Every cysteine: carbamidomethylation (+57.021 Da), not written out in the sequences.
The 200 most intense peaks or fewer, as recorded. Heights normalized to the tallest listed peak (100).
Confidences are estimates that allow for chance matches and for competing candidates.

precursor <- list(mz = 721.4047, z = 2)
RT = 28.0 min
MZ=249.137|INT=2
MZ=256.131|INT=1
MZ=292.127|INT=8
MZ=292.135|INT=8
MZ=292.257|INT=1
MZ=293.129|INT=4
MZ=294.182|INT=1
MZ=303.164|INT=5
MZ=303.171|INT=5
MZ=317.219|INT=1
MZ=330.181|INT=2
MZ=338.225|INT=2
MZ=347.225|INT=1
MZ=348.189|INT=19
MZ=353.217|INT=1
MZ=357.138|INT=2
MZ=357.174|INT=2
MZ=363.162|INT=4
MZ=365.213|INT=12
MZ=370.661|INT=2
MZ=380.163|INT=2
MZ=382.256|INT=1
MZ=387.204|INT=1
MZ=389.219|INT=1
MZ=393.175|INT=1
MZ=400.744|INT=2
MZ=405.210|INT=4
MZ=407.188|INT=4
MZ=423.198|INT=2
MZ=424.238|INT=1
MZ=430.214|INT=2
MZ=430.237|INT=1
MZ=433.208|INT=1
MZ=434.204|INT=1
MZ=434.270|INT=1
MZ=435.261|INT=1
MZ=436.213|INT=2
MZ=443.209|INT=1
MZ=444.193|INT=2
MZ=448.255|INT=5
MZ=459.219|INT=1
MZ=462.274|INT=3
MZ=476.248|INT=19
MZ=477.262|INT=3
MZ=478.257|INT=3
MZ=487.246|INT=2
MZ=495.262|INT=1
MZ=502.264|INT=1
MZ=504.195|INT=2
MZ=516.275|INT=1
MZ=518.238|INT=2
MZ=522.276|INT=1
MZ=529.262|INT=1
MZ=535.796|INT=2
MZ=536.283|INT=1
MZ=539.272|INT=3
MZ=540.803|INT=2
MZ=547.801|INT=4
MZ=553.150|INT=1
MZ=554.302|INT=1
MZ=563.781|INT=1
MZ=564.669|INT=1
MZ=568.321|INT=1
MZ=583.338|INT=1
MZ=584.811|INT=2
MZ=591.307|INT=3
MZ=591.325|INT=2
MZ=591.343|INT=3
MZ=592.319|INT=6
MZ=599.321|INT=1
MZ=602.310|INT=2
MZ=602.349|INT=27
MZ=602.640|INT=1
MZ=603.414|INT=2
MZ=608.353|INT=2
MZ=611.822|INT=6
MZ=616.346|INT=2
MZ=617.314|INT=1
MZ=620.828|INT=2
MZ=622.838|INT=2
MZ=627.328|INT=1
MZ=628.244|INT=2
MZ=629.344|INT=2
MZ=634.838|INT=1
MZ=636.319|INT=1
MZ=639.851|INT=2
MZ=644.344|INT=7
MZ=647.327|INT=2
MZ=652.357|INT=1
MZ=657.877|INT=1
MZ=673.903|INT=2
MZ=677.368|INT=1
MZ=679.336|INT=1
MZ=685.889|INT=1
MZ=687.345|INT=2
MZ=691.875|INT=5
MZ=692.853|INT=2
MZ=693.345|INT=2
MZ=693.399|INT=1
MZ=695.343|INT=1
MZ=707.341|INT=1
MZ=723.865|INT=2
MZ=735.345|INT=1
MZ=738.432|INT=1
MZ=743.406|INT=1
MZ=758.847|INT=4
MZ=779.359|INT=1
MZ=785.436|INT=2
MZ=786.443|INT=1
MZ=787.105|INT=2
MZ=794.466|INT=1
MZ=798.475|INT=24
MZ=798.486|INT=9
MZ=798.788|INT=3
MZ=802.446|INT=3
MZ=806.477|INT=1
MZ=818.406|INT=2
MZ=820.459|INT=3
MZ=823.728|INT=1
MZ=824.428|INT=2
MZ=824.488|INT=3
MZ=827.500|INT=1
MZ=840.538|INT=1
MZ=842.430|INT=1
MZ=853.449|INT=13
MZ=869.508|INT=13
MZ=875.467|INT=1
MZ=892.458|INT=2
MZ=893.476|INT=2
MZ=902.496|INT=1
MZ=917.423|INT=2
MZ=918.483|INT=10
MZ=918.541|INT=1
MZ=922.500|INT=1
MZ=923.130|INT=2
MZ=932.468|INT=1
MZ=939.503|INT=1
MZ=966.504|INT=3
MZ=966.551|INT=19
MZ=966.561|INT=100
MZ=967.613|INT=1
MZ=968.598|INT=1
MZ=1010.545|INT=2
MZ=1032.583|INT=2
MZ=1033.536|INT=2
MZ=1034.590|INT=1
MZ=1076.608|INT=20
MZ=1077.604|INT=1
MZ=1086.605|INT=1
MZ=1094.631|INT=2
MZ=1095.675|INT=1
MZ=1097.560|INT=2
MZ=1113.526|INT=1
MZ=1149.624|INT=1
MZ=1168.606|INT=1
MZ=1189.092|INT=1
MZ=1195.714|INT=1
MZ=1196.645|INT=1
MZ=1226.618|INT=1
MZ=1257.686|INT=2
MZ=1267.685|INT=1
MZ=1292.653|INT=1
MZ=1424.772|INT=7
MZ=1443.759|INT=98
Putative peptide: ALYQPAPVPASTVK (99%)
Modifications: none | Elemental formula: C67H108N16O19 | Precursor mass error: -2.0 ppm | Share of listed intensity explained: 39% | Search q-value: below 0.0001 | Species: Caulobacter vibrioides | Cleavage: one end was not made by the enzyme | Order not fixed by the main ion series: P7-V8, P9-S11, V13-K14
Ions assigned:
internal PAS 256.131
internal PVP 294.182
b3-H2O+ 330.181
y3+ 347.225
b3+ 348.189
internal PAST 357.174
internal LYQ 405.210
y9++ 435.261
a4+ 448.255
b4-NH3+ 459.219
internal PAPVP 462.274
b4+ 476.248
internal LYQP 502.264
y6+ 602.349
a6+ 616.346
y12-NH3++ 620.828
y12++ 629.344
b6+ 644.344
y13-NH3++ 677.368
y13++ 685.889
y8+ 798.475
y9+ 869.508
y10+ 966.561
y11-H2O+ 1076.608
y11-H2O+ iso1 1077.604
y11+ 1094.631
b12+ 1196.645
y12+ 1257.686

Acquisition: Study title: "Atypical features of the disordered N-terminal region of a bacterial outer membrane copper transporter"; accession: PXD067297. Species: Caulobacter vibrioides NA1000. Sample conditions: strain: NA1000; medium: PYE. The digest was prepared with trypsin. MS/MS acquired on timsTOF Pro.